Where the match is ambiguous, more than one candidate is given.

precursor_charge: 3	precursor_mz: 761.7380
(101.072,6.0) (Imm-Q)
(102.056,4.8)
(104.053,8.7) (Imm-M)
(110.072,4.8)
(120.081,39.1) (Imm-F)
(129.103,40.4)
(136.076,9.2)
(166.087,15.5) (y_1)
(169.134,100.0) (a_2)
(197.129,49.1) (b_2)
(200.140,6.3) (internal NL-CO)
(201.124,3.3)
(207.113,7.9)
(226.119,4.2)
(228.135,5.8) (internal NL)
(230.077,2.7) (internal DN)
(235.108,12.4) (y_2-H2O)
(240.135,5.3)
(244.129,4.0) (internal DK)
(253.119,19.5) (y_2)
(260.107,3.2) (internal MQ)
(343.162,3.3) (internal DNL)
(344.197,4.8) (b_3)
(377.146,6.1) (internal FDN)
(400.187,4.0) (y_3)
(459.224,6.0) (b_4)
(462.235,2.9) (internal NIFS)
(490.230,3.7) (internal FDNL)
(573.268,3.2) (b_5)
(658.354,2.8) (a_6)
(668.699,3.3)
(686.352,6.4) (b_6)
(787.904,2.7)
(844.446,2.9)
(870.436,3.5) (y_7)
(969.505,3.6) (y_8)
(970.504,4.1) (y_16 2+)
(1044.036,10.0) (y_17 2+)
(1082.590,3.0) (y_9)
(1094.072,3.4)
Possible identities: {"PVFDNLMQQKLVDKNIFSF": 0.99}
PTMs: none
Monoisotopic mass: 2282.1769 Da
Precursor mass error: +6.7 ppm
Share of listed intensity explained: 79%
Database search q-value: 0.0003
Measured neutral mass: 2282.192 Da
Order not shown by the fragments: P1-V2, M7-K10, D13-I16

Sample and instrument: Biological source: Mus musculus. Sample conditions: material: brain; strain: C57BL/KS; genotype: Lepr db/+; health: lean control; time: age 15 weeks. Note that the peptides were measured with no protease digestion. Fragmentation mode: HCD.